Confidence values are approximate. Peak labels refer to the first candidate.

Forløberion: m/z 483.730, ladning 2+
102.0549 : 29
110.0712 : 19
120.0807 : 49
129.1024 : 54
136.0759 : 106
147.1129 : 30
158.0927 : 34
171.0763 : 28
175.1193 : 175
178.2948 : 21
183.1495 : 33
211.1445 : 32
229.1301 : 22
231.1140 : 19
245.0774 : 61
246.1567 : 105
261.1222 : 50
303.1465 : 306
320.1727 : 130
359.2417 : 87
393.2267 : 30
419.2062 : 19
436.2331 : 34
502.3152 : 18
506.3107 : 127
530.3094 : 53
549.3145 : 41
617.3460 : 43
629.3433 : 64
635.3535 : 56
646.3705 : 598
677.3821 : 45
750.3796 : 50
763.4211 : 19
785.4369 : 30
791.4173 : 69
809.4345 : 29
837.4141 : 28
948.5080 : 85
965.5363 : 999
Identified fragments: 175.12 is y1 +R, 246.16 is y2 +A, 359.24 is y3 +L, 506.31 is y4 +F, 635.35 is y5 +E, 750.38 is y6 +D, 837.41 is y7 +S, 419.21 is y7^2, 158.09 is y1-NH3, 229.13 is y2-NH3, 617.35 is y5-H2O, 102.05 is a1, 120.08 is imm(F)
Proposed sequence: ESDEFLAR
Probability: 0.99
Not ruled out: n/a
PTMs: none | Elemental formula: C41H63N11O16 | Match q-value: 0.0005 | Cleavage: one end was not made by the enzyme

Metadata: Species in the dataset: Homo sapiens and Mus musculus. Recorded for this sample: material: testis lysate; treatment: anti-WSB2 pull-down. Protease for the digest: trypsin. Spectra from Orbitrap Fusion Lumos. Note that fragments of known charge are reported as if singly charged.